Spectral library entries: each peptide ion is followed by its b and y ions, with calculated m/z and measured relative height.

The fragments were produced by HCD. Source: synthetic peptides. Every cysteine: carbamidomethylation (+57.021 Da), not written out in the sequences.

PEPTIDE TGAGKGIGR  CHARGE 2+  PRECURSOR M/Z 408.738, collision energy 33
[159.076,56%] (b2)
[175.119,25%] (y1)
[230.114,10%] (b3)
[232.140,17%] (y2)
[265.674,9%] (y5++)
[287.135,3%] (b4)
[294.185,22%] (y6++)
[329.703,27%] (y7++)
[345.224,16%] (y3)
[358.214,51%] (y8++)
[402.246,100%] (y4)
[472.251,2%] (b6)
[530.341,20%] (y5)
[587.362,68%] (y6)
[642.357,1%] (b8)
[658.399,29%] (y7)
[715.421,19%] (y8)

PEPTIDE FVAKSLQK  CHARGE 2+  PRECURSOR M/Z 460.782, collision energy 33
[147.113,16%] (y1)
[247.144,23%] (b2)
[275.171,10%] (y2)
[302.195,3%] (y5++)
[318.181,3%] (b3)
[337.713,11%] (y6++)
[387.248,12%] (y7++)
[388.255,7%] (y3)
[446.276,2%] (b4)
[475.287,27%] (y4)
[533.308,4%] (b5)
[603.382,18%] (y5)
[646.392,3%] (b6)
[674.420,100%] (y6)
[773.488,17%] (y7)

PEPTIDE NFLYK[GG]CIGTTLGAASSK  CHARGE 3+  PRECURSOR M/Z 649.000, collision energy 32
[147.113,37%] (y1)
[262.119,93%] (b2)
[321.177,26%] (y3)
[375.203,61%] (b3)
[392.214,28%] (y4)
[463.251,16%] (y5)
[520.273,100%] (y6)
[538.266,7%] (b4)
[633.357,50%] (y7)
[704.367,30%] (y13++)
[713.363,7%] (b11++)
[734.404,44%] (y8)
[777.393,8%] (b13++)
[780.404,8%] (b5)
[785.898,18%] (y14++)
[835.452,37%] (y9)
[842.440,17%] (y15++)
[892.473,100%] (y10)
[1005.557,32%] (y11)
[1165.588,46%] (y12)

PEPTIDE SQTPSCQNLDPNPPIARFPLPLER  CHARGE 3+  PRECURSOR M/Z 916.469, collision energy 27
[175.119,4%] (y1)
[216.098,18%] (b2)
[317.146,11%] (b3)
[514.298,1%] (y4)
[549.825,1%] (y9++)
[654.893,2%] (y11++)
[703.419,16%] (y12++)
[724.435,1%] (y6)
[808.967,100%] (y14++)
[866.481,12%] (y15++)
[871.504,2%] (y7)
[923.023,8%] (y16++)
[980.044,13%] (y17++)
[1044.073,9%] (y18++)
[1124.089,7%] (y19++)
[1131.474,2%] (b10)
[1167.605,7%] (y20++)
[1216.131,39%] (y21++)
[1266.655,8%] (y22++)
[1616.927,2%] (y14)

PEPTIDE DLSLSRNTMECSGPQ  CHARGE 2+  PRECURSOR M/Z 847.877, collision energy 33
[147.076,20%] (y1)
[229.118,5%] (b2)
[244.129,100%] (y2)
[301.151,27%] (y3)
[316.150,4%] (b3)
[388.183,7%] (y4)
[548.213,4%] (y5)
[672.367,4%] (b6)
[786.410,2%] (b7)
[887.458,4%] (b8)
[1018.499,7%] (b9)
[1147.541,15%] (b10)
[1179.488,1%] (y10)
[1266.520,3%] (y11)
[1307.572,4%] (b11)
[1394.604,4%] (b12)
[1451.625,6%] (b13)

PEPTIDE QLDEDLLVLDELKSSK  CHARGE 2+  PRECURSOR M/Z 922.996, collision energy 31
[147.113,7%] (y1)
[234.145,9%] (y2)
[242.150,24%] (b2)
[321.177,39%] (y3)
[357.177,14%] (b3)
[449.272,33%] (y4)
[486.219,7%] (b4)
[562.356,20%] (y5)
[601.246,15%] (b5)
[622.877,4%] (y11++)
[691.398,28%] (y6)
[714.330,17%] (b6)
[744.911,3%] (y13++)
[802.425,5%] (y14++)
[806.425,42%] (y7)
[827.415,9%] (b7)
[849.943,1%] (b15++)
[858.967,2%] (y15++)
[919.509,100%] (y8)
[926.483,7%] (b8)
[1018.578,91%] (y9)
[1131.662,57%] (y10)
[1244.746,23%] (y11)
[1283.637,1%] (b11)
[1359.773,16%] (y12)
[1488.816,8%] (y13)
[1603.843,16%] (y14)

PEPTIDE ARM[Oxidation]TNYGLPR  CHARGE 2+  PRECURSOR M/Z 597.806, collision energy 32
[175.119,70%] (y1)
[228.146,25%] (b2)
[272.172,73%] (y2)
[385.256,10%] (y3)
[405.682,7%] (b7++)
[442.277,43%] (y4)
[484.237,10%] (y8++)
[605.341,42%] (y5)
[719.383,100%] (y6)
[810.356,25%] (b7)
[820.431,62%] (y7)
[923.440,77%] (b8)
[967.467,40%] (y8)
[1020.493,10%] (b9)

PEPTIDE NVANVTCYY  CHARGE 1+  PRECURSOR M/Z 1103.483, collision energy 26
[214.119,25%] (b2)
[285.156,29%] (b3)
[345.145,8%] (y2)
[399.199,62%] (b4)
[498.267,100%] (b5)
[505.175,22%] (y3)
[599.315,29%] (b6)
[606.223,23%] (y4)
[705.291,5%] (y5)
[759.345,22%] (b7)
[819.334,13%] (y6)
[890.371,12%] (y7)
[922.409,41%] (b8)

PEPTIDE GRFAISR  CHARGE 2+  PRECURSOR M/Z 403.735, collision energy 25
[175.119,63%] (y1)
[214.130,21%] (b2)
[262.151,13%] (y2)
[297.174,7%] (y5++)
[375.235,28%] (y3)
[432.235,14%] (b4)
[446.272,33%] (y4)
[545.319,50%] (b5)
[593.341,100%] (y5)
[632.352,52%] (b6)